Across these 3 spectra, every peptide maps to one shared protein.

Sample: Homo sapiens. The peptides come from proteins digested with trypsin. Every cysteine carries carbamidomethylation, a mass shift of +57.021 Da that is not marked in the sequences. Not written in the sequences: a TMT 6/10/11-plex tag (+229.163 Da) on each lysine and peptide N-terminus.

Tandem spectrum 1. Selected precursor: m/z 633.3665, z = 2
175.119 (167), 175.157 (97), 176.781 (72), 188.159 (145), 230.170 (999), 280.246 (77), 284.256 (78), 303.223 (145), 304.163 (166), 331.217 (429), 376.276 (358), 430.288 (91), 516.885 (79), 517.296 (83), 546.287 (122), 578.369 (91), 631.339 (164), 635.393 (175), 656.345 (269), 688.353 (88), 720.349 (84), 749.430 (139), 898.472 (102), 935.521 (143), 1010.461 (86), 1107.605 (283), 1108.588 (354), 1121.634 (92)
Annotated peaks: 230.170 = cleaved tag, 303.223 = a1, 331.217 = b1, 376.276 = y1, 517.296 = b2, 578.369 = y3, 631.339 = b3, 635.393 = y4, 688.353 = b4, 749.430 = y5, 935.521 = y6
Assignment: TWNGTTK, probability 99%

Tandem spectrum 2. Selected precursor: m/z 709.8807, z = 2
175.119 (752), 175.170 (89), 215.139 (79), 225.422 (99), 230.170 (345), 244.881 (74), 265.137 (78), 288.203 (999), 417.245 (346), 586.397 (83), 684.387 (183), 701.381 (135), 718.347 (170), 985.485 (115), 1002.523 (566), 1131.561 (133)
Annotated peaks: 175.119 = y1, 230.170 = cleaved tag, 288.203 = y2, 417.245 = y3, 586.397 = b3, 684.387 = b4-NH3, 701.381 = prec-NH3^2, 718.347 = y5, 985.485 = b6-NH3, 1002.523 = b6, 1131.561 = b7
Assignment: SIRDWDEIR, probability 99%

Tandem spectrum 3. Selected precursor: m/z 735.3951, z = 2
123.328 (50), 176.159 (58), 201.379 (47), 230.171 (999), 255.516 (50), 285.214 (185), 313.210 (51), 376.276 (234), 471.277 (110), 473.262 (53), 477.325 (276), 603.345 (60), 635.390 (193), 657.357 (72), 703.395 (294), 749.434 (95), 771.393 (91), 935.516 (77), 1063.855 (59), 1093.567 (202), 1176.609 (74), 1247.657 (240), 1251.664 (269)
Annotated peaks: 230.171 = cleaved tag, 376.276 = y1, 471.277 = b3-CH4SO, 477.325 = y2, 635.390 = y4, 657.357 = b4-CH4SO, 703.395 = prec-CH4SO^2, 749.434 = y5, 771.393 = b5-CH4SO, 935.516 = y6, 1093.567 = y8
Assignment: M(+15.99)GTWNGTTK, probability 99%

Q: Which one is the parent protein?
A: Tyrosine-protein kinase Yes (YES1, P07947).

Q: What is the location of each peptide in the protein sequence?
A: SIRDWDEIR (197-205), MGTWNGTTK (293-301), TWNGTTK (295-301).

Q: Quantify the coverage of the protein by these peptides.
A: Sequence coverage: 18/543 residues, 3%.